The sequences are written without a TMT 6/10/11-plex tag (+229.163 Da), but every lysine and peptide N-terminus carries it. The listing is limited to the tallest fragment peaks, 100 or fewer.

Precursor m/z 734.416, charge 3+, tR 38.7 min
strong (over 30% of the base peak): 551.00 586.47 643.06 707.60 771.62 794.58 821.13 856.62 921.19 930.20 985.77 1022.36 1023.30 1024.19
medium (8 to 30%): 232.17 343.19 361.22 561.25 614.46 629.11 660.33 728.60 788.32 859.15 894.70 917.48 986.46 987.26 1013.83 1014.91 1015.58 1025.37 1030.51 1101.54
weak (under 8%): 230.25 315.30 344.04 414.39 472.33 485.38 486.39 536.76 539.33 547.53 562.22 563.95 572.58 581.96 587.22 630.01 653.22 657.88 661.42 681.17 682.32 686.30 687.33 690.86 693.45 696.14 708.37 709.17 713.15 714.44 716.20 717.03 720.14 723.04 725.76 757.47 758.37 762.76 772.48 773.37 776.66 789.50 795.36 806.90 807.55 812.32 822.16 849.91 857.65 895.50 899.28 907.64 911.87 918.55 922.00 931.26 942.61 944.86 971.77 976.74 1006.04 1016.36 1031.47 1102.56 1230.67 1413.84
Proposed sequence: LAAEKEALEQVAEEGR
Confidence in the match: 0.99
Share of listed intensity explained: 58%; Bonds covered: 15 of 15; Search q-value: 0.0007; Species: Homo sapiens
Annotation: 232.17 [y2]; 315.30 [a1]; 343.19 [b1 or y3-H2O]; 361.22 [y3]; 414.39 [b2]; 485.38 [b3]; 551.00 [b6 2+ or y10 2+]; 561.25 [y5]; 562.22 [y5 isotope]; 586.47 [b7 2+]; 614.46 [b4]; 643.06 [b8 2+]; 660.33 [y6]; 661.42 [y6 isotope]; 707.60 [b9 2+]; 728.60 [precursor-H2O 3+]; 771.62 [b10 2+]; 788.32 [y7]; 789.50 [y7 isotope]; 794.58 [y12 2+]; 821.13 [b11 2+]; 856.62 [b12 2+]; 859.15 [y13 2+]; 894.70 [y14 2+]; 917.48 [y8]; 918.55 [y8 isotope]; 921.19 [b13 2+]; 930.20 [y15 2+]; 971.77 [b5]; 985.77 [b14 2+]; 1013.83 [b15 2+]; 1030.51 [y9]; 1031.47 [y9 isotope]; 1101.54 [y10]; 1102.56 [y10 isotope]; 1230.67 [y11]; 1413.84 [b9]

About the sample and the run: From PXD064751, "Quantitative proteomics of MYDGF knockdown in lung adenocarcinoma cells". Organism(s): Homo sapiens. Digest: trypsin. Spectra were acquired by CID fragmentation; the instrument was Orbitrap Fusion Lumos. MS2 resolution: low (0.5 m/z tolerance).